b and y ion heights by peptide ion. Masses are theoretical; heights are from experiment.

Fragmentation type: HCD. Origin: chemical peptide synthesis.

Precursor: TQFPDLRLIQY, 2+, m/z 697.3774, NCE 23
182.081  11 [y1]
230.114  86 [b2]
310.140  23 [y2]
377.182  52 [b3]
509.290  4 [y8^2]
542.811  4 [b9^2]
582.824  44 [y9^2]
606.840  42 [b10^2]
805.493  6 [y6]
920.520  6 [y7]
971.531  6 [b8]
1017.573  100 [y8]
1084.615  38 [b9]
1164.641  60 [y9]

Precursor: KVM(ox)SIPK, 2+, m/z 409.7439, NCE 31
147.113  25 [y1]
228.171  3 [b2]
244.166  100 [y2]
357.250  2 [y3]
375.206  4 [b3]
444.282  4 [y4]
462.238  8 [b4]
575.322  32 [b5]
591.317  14 [y5]
672.375  2 [b6]
690.385  16 [y6]

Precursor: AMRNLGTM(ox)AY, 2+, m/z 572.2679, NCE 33
182.081  100 [y1]
203.085  3 [b2]
253.118  50 [y2]
293.660  1 [b5^2]
322.171  2 [b6^2]
359.186  13 [b3]
372.695  10 [b7^2]
400.154  11 [y3]
446.212  14 [b8^2]
473.229  23 [b4]
481.731  3 [b9^2]
501.201  3 [y4]
558.223  1 [y5]
586.313  31 [b5]
643.334  46 [b6]
744.382  71 [b7]
891.418  63 [b8]
941.451  7 [y8]
962.455  30 [b9]
1072.491  1 [y9]

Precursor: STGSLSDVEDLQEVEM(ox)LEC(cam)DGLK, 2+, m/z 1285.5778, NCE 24
147.113  8 [y1]
317.218  32 [y3]
333.140  8 [b4]
432.245  12 [y4]
446.225  16 [b5]
533.257  12 [b6]
592.276  48 [y5]
648.284  24 [b7]
721.319  56 [y6]
747.352  32 [b8]
834.403  36 [y7]
876.395  24 [b9]
981.438  40 [y8]
991.421  28 [b10]
1062.969  8 [y18^2]
1104.505  32 [b11]
1110.481  100 [y9]
1119.511  12 [y19^2]
1163.027  8 [y20^2]
1191.538  20 [y21^2]
1209.549  52 [y10]
1232.564  28 [b12]
1338.592  76 [y11]
1361.607  24 [b13]
1460.675  28 [b14]
1466.650  64 [y12]
1579.734  32 [y13]
1589.718  12 [b15]
1694.761  36 [y14]
1736.753  8 [b16]
1823.804  44 [y15]
1849.837  8 [b17]
1922.872  12 [y16]
1978.880  8 [b18]

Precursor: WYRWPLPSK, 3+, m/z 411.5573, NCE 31
147.113  30 [y1]
166.102  6 [y3^2]
234.145  45 [y2]
331.198  100 [y3]
395.195  9 [b5^2]
442.261  5 [y7^2]
444.282  9 [y4]
506.251  16 [b3]
523.793  27 [y8^2]
541.334  6 [y5]
692.330  11 [b4]
727.414  2 [y6]
902.467  4 [b6]

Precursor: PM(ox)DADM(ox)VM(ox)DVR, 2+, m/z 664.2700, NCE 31
175.119  13 [y1]
245.095  35 [b2]
274.187  100 [y2]
360.122  19 [b3]
389.214  10 [y3]
431.159  12 [b4]
536.250  13 [y4]
542.226  2 [y9^2]
546.186  16 [b5]
615.744  7 [y10^2]
635.318  8 [y5]
782.354  10 [y6]
792.290  5 [b7]
897.380  13 [y7]
968.418  15 [y8]
1054.353  11 [b9]
1083.445  27 [y9]
1230.480  7 [y10]

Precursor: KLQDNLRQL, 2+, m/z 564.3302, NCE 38
132.102  1 [y1]
242.186  7 [b2]
260.160  3 [y2]
370.245  3 [b3]
416.262  7 [y3]
485.272  4 [b4]
498.783  1 [b8^2]
529.346  7 [y4]
599.315  2 [b5]
643.389  43 [y5]
712.399  2 [b6]
758.416  36 [y6]
886.474  100 [y7]
999.558  68 [y8]

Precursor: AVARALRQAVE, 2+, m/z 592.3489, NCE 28
171.113  16 [b2]
242.150  4 [b3]
247.129  17 [y2]
318.166  2 [y3]
369.740  21 [b7^2]
398.251  9 [b4]
433.770  12 [b8^2]
446.225  5 [y4]
469.288  20 [b5]
471.778  3 [y8^2]
507.296  5 [y9^2]
518.822  100 [b10^2]
582.372  6 [b6]
602.326  6 [y5]
715.410  5 [y6]
738.473  5 [b7]
786.447  11 [y7]

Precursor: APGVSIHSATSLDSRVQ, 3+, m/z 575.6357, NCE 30
147.076  26 [y1]
169.097  33 [b2]
226.119  14 [b3]
246.145  3 [y2]
325.187  10 [b4]
331.685  9 [b7^2]
359.198  3 [y6^2]
375.201  33 [b8^2]
402.246  3 [y3]
402.714  4 [y7^2]
410.719  10 [b9^2]
412.219  1 [b5]
453.238  3 [y8^2]
461.243  7 [b10^2]
489.278  65 [y4]
504.759  4 [b11^2]
525.303  3 [b6]
532.273  1 [y10^2]
561.301  1 [b12^2]
600.802  28 [y11^2]
604.305  81 [y5]
618.815  4 [b13^2]
657.344  6 [y12^2]
662.362  6 [b7]
700.860  23 [y13^2]
717.389  32 [y6]
740.381  4 [b15^2]
749.394  6 [b8]
750.394  12 [y14^2]
778.905  100 [y15^2]
804.421  45 [y7]
820.431  6 [b9]
827.431  29 [y16^2]
905.469  39 [y8]
921.479  1 [b10]
976.506  17 [y9]
1008.511  3 [b11]
1063.538  26 [y10]
1200.597  9 [y11]

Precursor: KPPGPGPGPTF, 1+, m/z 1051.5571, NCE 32
226.155  7 [b2]
364.187  3 [y3]
380.229  4 [b4]
518.261  19 [y5]
534.303  4 [b6]
575.282  4 [y6]
672.335  37 [y7]
688.378  3 [b8]
729.357  25 [y8]
826.409  52 [y9]
886.478  2 [b10]
923.462  100 [y10]

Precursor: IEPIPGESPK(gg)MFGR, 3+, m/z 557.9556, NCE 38
175.119  12 [y1]
232.140  15 [y2]
243.134  47 [b2]
340.187  11 [b3]
376.697  2 [y5^2]
379.209  25 [y3]
425.224  55 [y6^2]
468.740  12 [y7^2]
510.249  41 [y4]
561.772  5 [y9^2]
610.298  100 [y10^2]
666.840  2 [y11^2]
752.387  16 [y5]
823.420  2 [b8]
849.440  85 [y6]
936.472  48 [y7]
1065.515  21 [y8]
1122.536  52 [y9]
1219.589  84 [y10]

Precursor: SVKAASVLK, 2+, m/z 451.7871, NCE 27
147.113  26 [y1]
187.108  21 [b2]
260.197  12 [y2]
315.203  2 [b3]
358.737  100 [y7^2]
386.240  7 [b4]
408.271  10 [y8^2]
446.297  4 [y4]
457.277  12 [b5]
517.334  16 [y5]
544.309  3 [b6]
588.372  63 [y6]
643.377  14 [b7]
716.466  82 [y7]
756.461  8 [b8]

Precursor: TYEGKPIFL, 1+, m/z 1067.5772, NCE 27
265.118  100 [b2]
279.170  25 [y2]
394.161  86 [b3]
451.182  61 [b4]
489.307  92 [y4]
579.277  97 [b5]
617.402  22 [y5]
674.424  36 [y6]
676.330  25 [b6]
789.414  87 [b7]
803.466  22 [y7]
936.483  74 [b8]